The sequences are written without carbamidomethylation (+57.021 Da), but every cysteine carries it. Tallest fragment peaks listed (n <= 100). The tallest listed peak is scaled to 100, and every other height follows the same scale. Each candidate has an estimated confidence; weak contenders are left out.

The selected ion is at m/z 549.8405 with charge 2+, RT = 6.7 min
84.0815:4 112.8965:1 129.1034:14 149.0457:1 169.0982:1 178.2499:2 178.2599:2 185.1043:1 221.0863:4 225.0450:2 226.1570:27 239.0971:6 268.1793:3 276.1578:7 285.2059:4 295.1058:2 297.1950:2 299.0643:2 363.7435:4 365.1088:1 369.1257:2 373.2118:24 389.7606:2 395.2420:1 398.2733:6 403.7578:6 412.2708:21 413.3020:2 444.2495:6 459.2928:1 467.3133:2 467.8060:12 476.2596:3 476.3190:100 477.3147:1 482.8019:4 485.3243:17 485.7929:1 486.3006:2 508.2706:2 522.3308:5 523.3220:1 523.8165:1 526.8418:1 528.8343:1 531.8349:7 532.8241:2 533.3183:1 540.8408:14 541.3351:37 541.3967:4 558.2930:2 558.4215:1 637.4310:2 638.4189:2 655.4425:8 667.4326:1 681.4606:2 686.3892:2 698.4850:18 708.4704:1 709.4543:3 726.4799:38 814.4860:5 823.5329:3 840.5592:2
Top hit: KRKKNAPKE (firm)
Formula: C47H87N17O13 | Monoisotopic mass: 1097.6669 Da | Precursor mass error: -0.4 ppm | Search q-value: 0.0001 | Measured neutral mass: 1097.666 Da | Stretches of unproven order: none
Peaks accounted for: 476.3190 -> b8^2 | 726.4799 -> b6 | 541.3351 -> p-NH3^2 | 226.1570 -> internal PK | 373.2118 -> y3 | 412.2708 -> b7^2 | 698.4850 -> a6 | 540.8408 -> p-H2O^2 | 467.8060 -> b8-NH3^2 | 655.4425 -> b5 | 276.1578 -> y2 | 403.7578 -> b7-NH3^2 | 444.2495 -> y4 | 814.4860 -> y7 | 84.0815 -> imm. K-NH3 | 363.7435 -> b6^2 | 541.3967 -> b4 | 285.2059 -> b2 | 268.1793 -> b2-NH3 | 709.4543 -> b6-NH3 | 823.5329 -> b7 | 413.3020 -> b3 | 558.2930 -> y5 | 686.3892 -> y6 | 297.1950 -> internal APK | 467.3133 -> b8-H2O^2 | 637.4310 -> b5-H2O | 638.4189 -> b5-NH3 | 708.4704 -> b6-H2O | 485.7929 -> y8^2 | 169.0982 -> internal AP

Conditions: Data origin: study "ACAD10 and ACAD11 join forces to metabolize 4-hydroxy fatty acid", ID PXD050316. Organism of origin: Homo sapiens. Sample conditions: material: cell lysate affinity pull-down; extract: anti-HA pull-down. Cleaved with Glu-C. Setup: Orbitrap Fusion Lumos, HCD.